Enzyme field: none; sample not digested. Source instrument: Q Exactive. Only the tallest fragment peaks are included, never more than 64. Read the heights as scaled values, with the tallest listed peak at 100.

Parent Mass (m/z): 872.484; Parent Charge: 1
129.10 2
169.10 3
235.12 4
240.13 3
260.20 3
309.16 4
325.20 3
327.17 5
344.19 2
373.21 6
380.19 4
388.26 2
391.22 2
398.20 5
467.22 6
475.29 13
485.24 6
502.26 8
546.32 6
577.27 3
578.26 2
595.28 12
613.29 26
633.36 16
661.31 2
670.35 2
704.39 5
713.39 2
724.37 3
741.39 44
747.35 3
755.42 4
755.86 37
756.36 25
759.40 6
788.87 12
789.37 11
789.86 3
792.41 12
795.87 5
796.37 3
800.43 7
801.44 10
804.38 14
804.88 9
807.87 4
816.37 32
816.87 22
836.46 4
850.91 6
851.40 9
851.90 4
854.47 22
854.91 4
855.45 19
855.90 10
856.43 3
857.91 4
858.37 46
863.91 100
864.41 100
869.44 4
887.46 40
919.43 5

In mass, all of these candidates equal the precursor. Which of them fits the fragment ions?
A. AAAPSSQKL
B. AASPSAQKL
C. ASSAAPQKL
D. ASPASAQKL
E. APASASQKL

E, namely APASASQKL. Matched ions (b and y): 8 for A, 8 for B, 6 for C, 8 for D and 14 for E.

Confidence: secure, 99%
Explained peaks:
  741.39 b(8)
  613.29 b(7)
  854.47 parent-18
  855.45 parent-17
  633.36 y(6)
  475.29 y(4)
  595.28 b(7)-18
  801.44 y(8)
  485.24 b(6)
  546.32 y(5)
  467.22 b(6)-18
  704.39 y(7)
  327.17 b(4)
  398.20 b(5)
  380.19 b(5)-18
  309.16 b(4)-18
  260.20 y(2)
  240.13 b(3)
  724.37 b(8)-17
  169.10 b(2)
  388.26 y(3)
  713.39 a(8)
  344.19 internal SQK